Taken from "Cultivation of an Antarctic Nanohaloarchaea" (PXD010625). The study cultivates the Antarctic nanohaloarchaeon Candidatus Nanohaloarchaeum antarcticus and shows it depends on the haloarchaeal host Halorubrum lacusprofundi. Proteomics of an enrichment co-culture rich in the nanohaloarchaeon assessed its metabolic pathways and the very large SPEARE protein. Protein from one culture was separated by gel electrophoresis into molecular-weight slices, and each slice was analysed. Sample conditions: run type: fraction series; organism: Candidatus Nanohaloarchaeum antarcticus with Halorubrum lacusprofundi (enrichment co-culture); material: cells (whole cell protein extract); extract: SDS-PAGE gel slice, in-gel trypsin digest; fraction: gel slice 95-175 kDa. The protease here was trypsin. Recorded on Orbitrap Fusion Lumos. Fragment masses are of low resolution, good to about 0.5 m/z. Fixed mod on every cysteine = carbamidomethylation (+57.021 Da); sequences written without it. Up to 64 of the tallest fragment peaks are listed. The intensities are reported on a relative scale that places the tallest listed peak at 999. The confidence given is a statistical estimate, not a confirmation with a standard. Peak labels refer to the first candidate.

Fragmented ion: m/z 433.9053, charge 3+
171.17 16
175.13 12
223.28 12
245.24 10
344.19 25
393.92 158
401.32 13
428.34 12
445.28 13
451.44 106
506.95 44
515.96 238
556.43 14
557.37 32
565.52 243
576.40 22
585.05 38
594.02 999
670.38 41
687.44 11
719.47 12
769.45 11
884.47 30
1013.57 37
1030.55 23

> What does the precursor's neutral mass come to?
Evaluating 3 × (m/z − 1.00728) gives 1298.694 Da.

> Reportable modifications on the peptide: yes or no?
No, none.

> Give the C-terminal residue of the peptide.
It is arginine (R).

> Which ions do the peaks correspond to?
| m/z | ion |
|---|---|
| 175.13 | y1 +R |
| 445.28 | y3 +NR |
| 687.44 | y5 +LE |
| 393.92 | y6++ +V |
| 451.44 | y7++ +D |
| 1030.55 | y8 +E |
| 515.96 | y8++ |
| 565.52 | y9++ +V |
| 594.02 | y10++ +G |
| 171.17 | b2 +LG |
| 557.37 | y4-NH3 |
| 670.38 | y5-NH3 |
| 884.47 | y7-NH3 |
| 1013.57 | y8-NH3 |
| 506.95 | y8-H2O++ |
| 585.05 | y10-H2O++ |

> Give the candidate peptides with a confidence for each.
LGVEDVLENRR [confident]

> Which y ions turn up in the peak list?
y1, y3, y5, y6, y7, y8, y9 and y10.